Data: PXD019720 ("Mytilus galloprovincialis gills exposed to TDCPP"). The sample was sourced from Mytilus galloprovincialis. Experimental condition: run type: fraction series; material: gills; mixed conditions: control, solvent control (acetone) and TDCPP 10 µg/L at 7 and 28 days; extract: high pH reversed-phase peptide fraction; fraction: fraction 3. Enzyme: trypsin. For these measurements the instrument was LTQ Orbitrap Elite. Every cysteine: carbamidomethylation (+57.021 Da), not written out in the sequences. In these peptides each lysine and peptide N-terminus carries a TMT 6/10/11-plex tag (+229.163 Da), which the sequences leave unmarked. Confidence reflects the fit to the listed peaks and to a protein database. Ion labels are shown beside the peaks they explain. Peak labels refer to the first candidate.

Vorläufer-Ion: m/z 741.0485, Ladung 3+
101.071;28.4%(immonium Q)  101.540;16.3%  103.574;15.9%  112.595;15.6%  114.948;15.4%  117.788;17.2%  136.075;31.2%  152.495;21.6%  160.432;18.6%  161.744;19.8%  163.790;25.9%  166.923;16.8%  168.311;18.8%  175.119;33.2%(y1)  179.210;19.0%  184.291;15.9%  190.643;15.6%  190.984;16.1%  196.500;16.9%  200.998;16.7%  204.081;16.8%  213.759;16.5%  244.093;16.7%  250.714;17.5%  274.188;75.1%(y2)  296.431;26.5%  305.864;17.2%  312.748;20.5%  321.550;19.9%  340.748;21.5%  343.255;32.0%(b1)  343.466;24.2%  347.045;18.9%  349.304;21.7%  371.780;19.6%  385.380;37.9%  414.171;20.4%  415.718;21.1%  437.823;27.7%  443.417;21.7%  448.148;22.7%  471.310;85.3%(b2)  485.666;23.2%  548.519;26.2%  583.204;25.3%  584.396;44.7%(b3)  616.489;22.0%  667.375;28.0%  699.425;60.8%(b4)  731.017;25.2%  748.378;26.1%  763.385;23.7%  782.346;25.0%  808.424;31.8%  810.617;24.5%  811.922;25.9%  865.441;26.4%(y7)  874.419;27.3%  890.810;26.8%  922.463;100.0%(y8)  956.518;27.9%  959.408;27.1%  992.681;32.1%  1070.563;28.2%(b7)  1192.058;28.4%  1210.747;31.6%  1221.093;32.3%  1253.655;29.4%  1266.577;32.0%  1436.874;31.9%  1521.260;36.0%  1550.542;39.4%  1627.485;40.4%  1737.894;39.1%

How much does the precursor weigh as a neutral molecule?
M = (m/z − 1.00728) × 3 = 2220.124 Da.

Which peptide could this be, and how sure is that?
IQIDQQDQTGLFTDDVR [99%]

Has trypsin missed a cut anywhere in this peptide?
Missed cleavages: none.